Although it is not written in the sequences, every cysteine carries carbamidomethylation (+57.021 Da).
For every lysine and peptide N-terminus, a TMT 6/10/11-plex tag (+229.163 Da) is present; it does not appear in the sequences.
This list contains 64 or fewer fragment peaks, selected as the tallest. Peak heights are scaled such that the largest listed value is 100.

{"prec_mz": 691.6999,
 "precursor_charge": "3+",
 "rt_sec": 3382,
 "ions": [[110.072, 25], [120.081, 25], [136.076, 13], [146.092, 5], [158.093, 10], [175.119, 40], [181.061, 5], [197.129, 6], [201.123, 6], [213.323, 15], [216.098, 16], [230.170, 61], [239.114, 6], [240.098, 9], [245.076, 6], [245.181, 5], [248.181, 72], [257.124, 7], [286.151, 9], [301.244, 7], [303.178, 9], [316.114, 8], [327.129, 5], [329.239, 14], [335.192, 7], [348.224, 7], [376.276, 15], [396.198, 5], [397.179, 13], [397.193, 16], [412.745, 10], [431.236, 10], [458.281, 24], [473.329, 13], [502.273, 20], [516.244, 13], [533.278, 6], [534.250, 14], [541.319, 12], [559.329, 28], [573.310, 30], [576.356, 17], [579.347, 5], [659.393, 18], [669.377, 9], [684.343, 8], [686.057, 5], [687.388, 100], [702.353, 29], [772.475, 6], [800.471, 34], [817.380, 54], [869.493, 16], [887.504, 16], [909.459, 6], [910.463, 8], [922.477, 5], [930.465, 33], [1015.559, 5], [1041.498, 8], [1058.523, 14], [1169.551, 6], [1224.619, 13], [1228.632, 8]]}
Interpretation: VETQLSQQLDEAAQQR, almost certain, 99%
Molecular formula: C83[13C]4H146N25[15N]O32
Calculated mass: 2072.0701 Da
Precursor mass error: +3.7 ppm
Bond coverage: 15 of 15
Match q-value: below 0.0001
Species: Synechococcus elongatus
Precursor neutral mass: 2072.078 Da
Peak assignments:
- y1, 175.119
- y2, 303.178
- y3, 431.236
- y4, 502.273
- y5, 573.310
- y6, 702.353
- y7, 817.380
- y8, 930.465
- y9, 1058.523
- b1, 329.239
- b2, 458.281
- b3, 559.329
- b4, 687.388
- b5, 800.471
- b6, 887.504
- b7, 1015.559
- y1-NH3, 158.093
- y2-NH3, 286.151
- y6-H2O, 684.343
- y9-NH3, 1041.498
- y10-NH3, 1169.551
- b3-H2O, 541.319
- b4-H2O, 669.377
- b6-H2O, 869.493
- a1, 301.244
- a4, 659.393
- a5, 772.475
- int. LS, 201.123
- int. SQ, 216.098
- int. DE, 245.076
- int. QQ, 257.124
- int. DEA, 316.114
- tag ion, 230.170

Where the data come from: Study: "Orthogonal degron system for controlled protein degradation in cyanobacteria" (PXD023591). Sample from Synechococcus elongatus PCC 7942 = FACHB-805. Acetone precipitation, TFE-assisted reduction/alkylation, trypsin/LysC digestion, C18 StageTip cleanup, TMT labelling and pooling; nanoLC C18 125-min gradient on Q Exactive HF-X, top-15 HCD DDA. Conditions of this sample: strain: PCC 7942; method: TMT labelling, nanoLC-MS/MS Q Exactive HF-X, HCD DDA; mixed conditions: uninduced, 2 h induced, 4 h induced degron system (3 replicates each). Proteins were cut into peptides with trypsin.